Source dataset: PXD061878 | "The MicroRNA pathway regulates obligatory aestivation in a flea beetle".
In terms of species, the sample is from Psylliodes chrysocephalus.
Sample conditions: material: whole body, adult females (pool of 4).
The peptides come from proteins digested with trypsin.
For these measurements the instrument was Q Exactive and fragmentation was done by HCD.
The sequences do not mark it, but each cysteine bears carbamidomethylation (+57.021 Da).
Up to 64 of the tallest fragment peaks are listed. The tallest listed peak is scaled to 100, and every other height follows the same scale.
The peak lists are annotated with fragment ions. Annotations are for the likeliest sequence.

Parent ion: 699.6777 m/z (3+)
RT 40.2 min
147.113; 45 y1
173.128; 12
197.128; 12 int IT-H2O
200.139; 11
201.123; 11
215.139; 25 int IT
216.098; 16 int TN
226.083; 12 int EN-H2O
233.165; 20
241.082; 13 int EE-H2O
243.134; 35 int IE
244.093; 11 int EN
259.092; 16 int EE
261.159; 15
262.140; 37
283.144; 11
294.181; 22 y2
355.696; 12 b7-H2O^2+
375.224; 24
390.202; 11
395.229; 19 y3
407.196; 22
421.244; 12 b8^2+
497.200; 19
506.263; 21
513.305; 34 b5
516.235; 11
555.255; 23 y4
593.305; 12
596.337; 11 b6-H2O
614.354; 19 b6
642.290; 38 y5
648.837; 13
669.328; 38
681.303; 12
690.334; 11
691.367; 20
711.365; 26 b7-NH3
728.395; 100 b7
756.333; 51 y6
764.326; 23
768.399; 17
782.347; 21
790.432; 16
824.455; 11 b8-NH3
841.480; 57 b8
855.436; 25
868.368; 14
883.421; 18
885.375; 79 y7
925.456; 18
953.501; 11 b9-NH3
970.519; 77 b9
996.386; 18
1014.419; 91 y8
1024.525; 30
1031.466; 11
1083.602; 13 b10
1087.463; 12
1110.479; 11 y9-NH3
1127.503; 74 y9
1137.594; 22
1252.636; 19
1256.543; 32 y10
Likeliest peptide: KVDGITNIELEENSCTFK - confident
Mods: only the fixed ones
Elemental formula: C89H145N23O33S
Mass error: +0.8 ppm
Intensity explained: 63%
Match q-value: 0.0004
Organism: Psylliodes chrysocephalus